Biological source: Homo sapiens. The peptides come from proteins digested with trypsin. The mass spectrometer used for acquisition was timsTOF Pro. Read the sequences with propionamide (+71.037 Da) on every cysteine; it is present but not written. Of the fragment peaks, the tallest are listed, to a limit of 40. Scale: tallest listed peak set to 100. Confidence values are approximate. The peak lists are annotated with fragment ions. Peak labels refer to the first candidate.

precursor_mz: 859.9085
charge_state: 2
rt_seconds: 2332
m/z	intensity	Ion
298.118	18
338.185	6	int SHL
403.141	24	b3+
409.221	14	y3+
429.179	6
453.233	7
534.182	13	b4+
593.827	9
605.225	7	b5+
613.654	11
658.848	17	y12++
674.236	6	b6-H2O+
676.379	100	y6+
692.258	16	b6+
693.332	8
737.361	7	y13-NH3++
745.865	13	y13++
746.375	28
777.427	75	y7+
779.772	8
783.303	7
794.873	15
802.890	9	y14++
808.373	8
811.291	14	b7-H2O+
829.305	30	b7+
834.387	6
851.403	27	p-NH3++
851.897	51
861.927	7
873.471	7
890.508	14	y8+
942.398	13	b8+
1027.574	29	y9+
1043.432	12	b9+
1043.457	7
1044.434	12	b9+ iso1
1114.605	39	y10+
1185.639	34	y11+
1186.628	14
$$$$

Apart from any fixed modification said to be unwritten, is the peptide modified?
No modifications to list.

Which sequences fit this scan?
NNCMASHLTPAVYAR
Assignment confidence: 99%

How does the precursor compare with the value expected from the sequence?
Against the calculated m/z of 859.9087, the error is -0.2 ppm.

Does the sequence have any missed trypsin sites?
Zero missed sites.

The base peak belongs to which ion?
m/z 676.379 = y6+; the last 6 residues (PAVYAR), charge 1+.

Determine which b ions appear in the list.
b3, b4, b5, b6, b7, b8 and b9.